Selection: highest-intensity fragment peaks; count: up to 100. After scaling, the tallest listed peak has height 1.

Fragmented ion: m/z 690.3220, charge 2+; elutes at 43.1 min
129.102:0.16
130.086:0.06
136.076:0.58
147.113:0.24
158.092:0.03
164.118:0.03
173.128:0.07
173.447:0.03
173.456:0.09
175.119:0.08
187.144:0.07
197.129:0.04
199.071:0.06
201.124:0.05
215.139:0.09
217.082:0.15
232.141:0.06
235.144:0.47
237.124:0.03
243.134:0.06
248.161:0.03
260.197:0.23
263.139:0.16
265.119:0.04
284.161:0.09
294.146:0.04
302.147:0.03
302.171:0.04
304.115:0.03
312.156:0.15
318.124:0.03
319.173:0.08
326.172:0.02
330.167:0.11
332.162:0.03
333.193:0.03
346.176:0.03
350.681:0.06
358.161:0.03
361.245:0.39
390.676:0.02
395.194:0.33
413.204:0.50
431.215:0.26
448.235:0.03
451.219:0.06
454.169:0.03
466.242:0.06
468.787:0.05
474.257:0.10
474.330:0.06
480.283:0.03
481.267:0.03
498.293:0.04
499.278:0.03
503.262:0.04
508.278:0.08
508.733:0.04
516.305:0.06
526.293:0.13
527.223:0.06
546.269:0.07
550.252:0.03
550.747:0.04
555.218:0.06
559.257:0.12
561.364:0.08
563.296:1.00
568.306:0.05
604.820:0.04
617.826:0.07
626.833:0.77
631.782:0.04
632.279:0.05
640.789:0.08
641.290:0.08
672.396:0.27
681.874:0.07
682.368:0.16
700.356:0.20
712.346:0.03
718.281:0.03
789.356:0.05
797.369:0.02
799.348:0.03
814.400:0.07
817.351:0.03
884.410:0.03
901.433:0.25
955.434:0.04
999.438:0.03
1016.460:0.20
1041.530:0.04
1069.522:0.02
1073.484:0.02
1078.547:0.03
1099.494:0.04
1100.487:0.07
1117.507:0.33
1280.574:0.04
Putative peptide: VYTDSNHPFSGR
ID confidence: confident
Modifications: none
Mass error: +2.1 ppm
Cleavages seen: 11 of 11
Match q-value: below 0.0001
Stretches of unproven order: none
Labelled peaks: 136.08 is Y immonium; 158.09 is y1-NH3; 175.12 is y1; 199.07 is TD-H2O internal; 217.08 is TD internal; 232.14 is y2; 235.14 is a2; 237.12 is YT-CO internal; 263.14 is b2; 265.12 is YT internal; 302.15 is y3-NH3; 304.12 is TDS internal; 319.17 is y3; 332.16 is PFS internal; 346.18 is b3-H2O; 350.68 is y6^2+; 448.24 is y4-H2O; 451.22 is y8^2+; 454.17 is DSNH internal; 466.24 is y4; 508.73 is y9^2+; 546.27 is y5-NH3; 550.25 is y10-H2O^2+; 550.75 is y10-NH3^2+; 559.26 is y10^2+; 563.30 is y5; 631.78 is y11-H2O^2+; 632.28 is y11-NH3^2+; 640.79 is y11^2+; 641.29 is y11^2+ isotope; 700.36 is y6; 789.36 is a7; 797.37 is y7-NH3; 799.35 is b7-H2O; 814.40 is y7; 817.35 is b7; 884.41 is y8-NH3; 901.43 is y8; 999.44 is y9-NH3; 1016.46 is y9; 1099.49 is y10-H2O; 1100.49 is y10-NH3; 1117.51 is y10; 1280.57 is y11

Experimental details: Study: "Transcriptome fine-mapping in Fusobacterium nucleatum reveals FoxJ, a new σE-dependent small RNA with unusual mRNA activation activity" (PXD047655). The sample derives from Fusobacterium nucleatum subsp. nucleatum ATCC 23726. Experimental condition: strain: ATCC 23726; material: cells; genome: NZ_CP028109.1. The sample was digested using trypsin. Instrument: Orbitrap Fusion (fragmentation by HCD).